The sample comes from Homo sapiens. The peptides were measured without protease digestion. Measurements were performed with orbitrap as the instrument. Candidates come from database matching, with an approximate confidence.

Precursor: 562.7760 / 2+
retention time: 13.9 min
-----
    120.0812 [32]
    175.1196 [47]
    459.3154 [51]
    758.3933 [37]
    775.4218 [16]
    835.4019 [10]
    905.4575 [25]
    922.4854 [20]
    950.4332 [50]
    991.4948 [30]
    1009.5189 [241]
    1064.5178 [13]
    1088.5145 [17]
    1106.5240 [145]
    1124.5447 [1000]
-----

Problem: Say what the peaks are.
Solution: 175.1196 = y1 +R, 459.3154 = y3 +RK, 775.4218 = y7, 922.4854 = y8 +F, 1009.5189 = y9 +S, 950.4332 = b9, 758.3933 = y7-NH3, 905.4575 = y8-NH3, 1124.5447 = parent, 120.0812 = F immonium

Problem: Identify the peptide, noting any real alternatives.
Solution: DSFGSGDRKR [99%]

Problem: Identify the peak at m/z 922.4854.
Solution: Identity of m/z 922.4854: y8 - the last 8 residues (FGSGDRKR), charge 1+.